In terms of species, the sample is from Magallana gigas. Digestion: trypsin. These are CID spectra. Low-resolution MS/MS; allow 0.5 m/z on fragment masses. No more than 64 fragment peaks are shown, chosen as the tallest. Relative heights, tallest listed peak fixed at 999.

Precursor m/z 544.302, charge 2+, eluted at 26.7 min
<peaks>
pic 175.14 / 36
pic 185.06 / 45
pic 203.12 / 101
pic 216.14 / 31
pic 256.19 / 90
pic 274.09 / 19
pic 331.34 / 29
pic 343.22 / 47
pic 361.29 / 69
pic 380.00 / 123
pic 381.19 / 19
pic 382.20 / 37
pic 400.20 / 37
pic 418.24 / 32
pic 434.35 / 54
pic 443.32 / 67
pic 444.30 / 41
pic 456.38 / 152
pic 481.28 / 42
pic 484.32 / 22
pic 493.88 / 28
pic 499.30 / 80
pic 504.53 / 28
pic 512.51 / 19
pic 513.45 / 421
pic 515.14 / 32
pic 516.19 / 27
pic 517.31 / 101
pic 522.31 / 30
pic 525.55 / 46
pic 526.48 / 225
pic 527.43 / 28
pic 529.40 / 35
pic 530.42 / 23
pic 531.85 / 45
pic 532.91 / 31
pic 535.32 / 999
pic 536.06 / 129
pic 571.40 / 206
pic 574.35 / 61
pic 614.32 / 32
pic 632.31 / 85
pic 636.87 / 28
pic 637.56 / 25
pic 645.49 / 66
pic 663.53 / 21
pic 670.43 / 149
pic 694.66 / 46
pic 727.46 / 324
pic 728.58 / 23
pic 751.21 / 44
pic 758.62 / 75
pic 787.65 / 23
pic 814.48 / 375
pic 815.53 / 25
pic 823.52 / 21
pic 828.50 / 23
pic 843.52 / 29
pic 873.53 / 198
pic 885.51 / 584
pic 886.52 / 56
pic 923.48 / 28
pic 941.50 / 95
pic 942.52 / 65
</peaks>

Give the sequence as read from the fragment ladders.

The precursor sits at m/z 544.302 with charge 2+, so the neutral mass is 1086.589 Da.

From the C-terminus, the y series, with water plus one proton (19.018) as its origin:
y ion 456.38: +437.36 = an unassigned stretch
y ion 571.40: +115.02 = D
y ion 670.43: +99.03 = V
y ion 727.46: +57.03 = G
y ion 814.48: +87.02 = S
y ion 885.51: +71.03 = A
Spacing between the final y ion and MH+: 202.09 = perhaps A + M, or C + V, or D + S, or T + T (order unknown)

Reading the b ions from the N-terminus, with a proton (1.007) as the start:
b2 203.12: +202.11 = perhaps A + M, or C + V, or D + S, or T + T (order unknown)
b3 274.09: +70.97 = A
b4 361.29: +87.20 = S
b5 418.24: +56.95 = G
b6 517.31: +99.07 = V
b7 632.31: +115.00 = D
b9 828.50: +196.19 = perhaps P + V (order unknown)
b10 941.50: +113.00 = L/I
Step from the final b ion to the whole peptide (MH+ - H2O): 128.09 = K/Q

From these steps alone: <202.11>ASGVD<196.19>L(K/Q). Leu and Ile weigh the same, so both are written L.

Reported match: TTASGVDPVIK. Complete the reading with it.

TT weighs 202.095, for the gap of 202.11.
PV weighs 196.121, for the gap of 196.19.
Peptide mass: 1086.592 Da (calculated).

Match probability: 99%
Assignments:
175.14,a2
185.06,b2-H2O
203.12,b2
256.19,b3-H2O
274.09,b3
343.22,b4-H2O
361.29,b4
400.20,b5-H2O
418.24,b5
443.32,y9^2+
456.38,y4
499.30,b6-H2O
517.31,b6
535.32,parent-H2O^2+
571.40,y5
614.32,b7-H2O
632.31,b7
670.43,y6
727.46,y7
728.58,y7 isotope
814.48,y8
815.53,y8 isotope
828.50,b9
885.51,y9
886.52,y9 isotope
923.48,b10-H2O
941.50,b10
942.52,b10 isotope